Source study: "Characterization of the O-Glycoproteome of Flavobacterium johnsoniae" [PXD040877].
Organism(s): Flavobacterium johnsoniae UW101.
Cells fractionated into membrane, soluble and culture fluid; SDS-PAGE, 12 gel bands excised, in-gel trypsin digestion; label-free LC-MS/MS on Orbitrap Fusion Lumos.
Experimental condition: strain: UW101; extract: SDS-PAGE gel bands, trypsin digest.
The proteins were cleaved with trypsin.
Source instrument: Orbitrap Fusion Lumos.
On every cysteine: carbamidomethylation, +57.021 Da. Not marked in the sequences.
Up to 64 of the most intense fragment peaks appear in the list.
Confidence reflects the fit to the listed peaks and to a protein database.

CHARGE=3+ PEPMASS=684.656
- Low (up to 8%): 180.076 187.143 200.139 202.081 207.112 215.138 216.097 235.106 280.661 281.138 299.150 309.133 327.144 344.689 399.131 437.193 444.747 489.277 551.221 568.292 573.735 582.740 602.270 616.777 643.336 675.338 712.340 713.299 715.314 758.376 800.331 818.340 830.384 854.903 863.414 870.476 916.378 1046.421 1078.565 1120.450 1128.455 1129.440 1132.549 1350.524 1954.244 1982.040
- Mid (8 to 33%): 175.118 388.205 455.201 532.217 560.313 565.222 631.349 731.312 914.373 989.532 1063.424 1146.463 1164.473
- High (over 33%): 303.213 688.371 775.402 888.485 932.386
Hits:
1. [Acetyl]-HFQFESNMTLSGAAADKR | 85%
Molecular formula: C88H134N26O29S
Calculated monoisotopic mass: 2050.9531 Da
Backbone bonds with an ion: 16 of 17
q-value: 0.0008
Precursor neutral mass: 2050.946 Da
Matched peaks:
y1: 175.118
b1: 180.076
int. TL-28: 187.143
int. SN: 202.081
int. TL: 215.138
int. SGA: 216.097
y5^2: 280.661
a2: 299.150
y2: 303.213
b2-18: 309.133
b2: 327.144
y7^2: 344.689
y8^2: 388.205
b3-18: 437.193
y9^2: 444.747
b3: 455.201
y4: 489.277
b8^2: 532.217
y5: 560.313
b9-18^2: 573.735
b9^2: 582.740
b4: 602.270
y6: 631.349
y7: 688.371
b5-18: 713.299
b5: 731.312
y8-17: 758.376
y8: 775.402
b6-18: 800.331
b6: 818.340
y16-17^2: 854.903
y16^2: 863.414
y9-18: 870.476
y9: 888.485
b7-18: 914.373
b7: 932.386
y10: 989.532
b8: 1063.424
b9-18: 1146.463
b9: 1164.473